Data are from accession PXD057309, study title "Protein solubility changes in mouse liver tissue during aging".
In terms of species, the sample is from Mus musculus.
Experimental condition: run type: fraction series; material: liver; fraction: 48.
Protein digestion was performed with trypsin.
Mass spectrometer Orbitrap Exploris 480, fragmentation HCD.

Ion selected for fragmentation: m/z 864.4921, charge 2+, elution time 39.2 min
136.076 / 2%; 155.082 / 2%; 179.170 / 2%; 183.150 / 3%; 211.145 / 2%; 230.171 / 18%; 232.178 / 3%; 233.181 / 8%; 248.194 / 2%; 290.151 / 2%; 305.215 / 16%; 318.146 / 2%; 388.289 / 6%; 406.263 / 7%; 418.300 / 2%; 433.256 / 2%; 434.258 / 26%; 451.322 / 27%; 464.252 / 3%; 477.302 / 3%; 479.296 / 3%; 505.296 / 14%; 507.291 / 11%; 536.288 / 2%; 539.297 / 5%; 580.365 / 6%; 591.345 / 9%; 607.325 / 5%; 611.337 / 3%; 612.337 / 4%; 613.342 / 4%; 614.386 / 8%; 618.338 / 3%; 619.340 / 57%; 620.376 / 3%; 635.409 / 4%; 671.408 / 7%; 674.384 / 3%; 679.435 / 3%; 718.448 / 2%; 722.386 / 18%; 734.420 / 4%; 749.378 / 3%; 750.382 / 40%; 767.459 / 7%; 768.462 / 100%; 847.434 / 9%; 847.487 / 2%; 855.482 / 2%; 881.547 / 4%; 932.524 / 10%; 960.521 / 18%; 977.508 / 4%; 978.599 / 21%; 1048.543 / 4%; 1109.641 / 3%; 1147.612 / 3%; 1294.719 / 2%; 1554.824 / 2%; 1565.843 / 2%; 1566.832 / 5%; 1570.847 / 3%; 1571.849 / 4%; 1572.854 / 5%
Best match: (+304.21)-EANMPLPGYK(+304.21) [99%]
Error: +7.1 ppm; Bonds covered: 9 of 9; Protein match: Plastin-3 (Pls3, Q99K51); Residues: 43-52; Observed mass: 1726.970 Da
Fragment matches:
136.076 / 2% imm Y; 155.082 / 2% internal PG; 179.170 / 2% unassigned; 183.150 / 3% internal PL-CO; 211.145 / 2% internal PL; 230.171 / 18% unassigned; 232.178 / 3% unassigned; 233.181 / 8% unassigned; 248.194 / 2% unassigned; 290.151 / 2% unassigned; 305.215 / 16% whole tag; 318.146 / 2% internal PGY; 388.289 / 6% unassigned; 406.263 / 7% a1; 418.300 / 2% unassigned; 433.256 / 2% unassigned; 434.258 / 26% b1; 451.322 / 27% y1; 464.252 / 3% unassigned; 477.302 / 3% a2; 479.296 / 3% unassigned; 505.296 / 14% b2; 507.291 / 11% unassigned; 536.288 / 2% unassigned; 539.297 / 5% unassigned; 580.365 / 6% unassigned; 591.345 / 9% a3; 607.325 / 5% unassigned; 611.337 / 3% unassigned; 612.337 / 4% unassigned; 613.342 / 4% unassigned; 614.386 / 8% y2; 618.338 / 3% unassigned; 619.340 / 57% b3; 620.376 / 3% unassigned; 635.409 / 4% unassigned; 671.408 / 7% y3; 674.384 / 3% unassigned; 679.435 / 3% unassigned; 718.448 / 2% unassigned; 722.386 / 18% a4; 734.420 / 4% unassigned; 749.378 / 3% unassigned; 750.382 / 40% b4; 767.459 / 7% unassigned; 768.462 / 100% y4; 847.434 / 9% b5; 847.487 / 2% unassigned; 855.482 / 2% p-H2O²⁺; 881.547 / 4% y5; 932.524 / 10% a6; 960.521 / 18% b6; 977.508 / 4% unassigned; 978.599 / 21% y6; 1048.543 / 4% unassigned; 1109.641 / 3% y7; 1147.612 / 3% unassigned; 1294.719 / 2% y9; 1554.824 / 2% unassigned; 1565.843 / 2% unassigned; 1566.832 / 5% unassigned; 1570.847 / 3% unassigned; 1571.849 / 4% unassigned; 1572.854 / 5% unassigned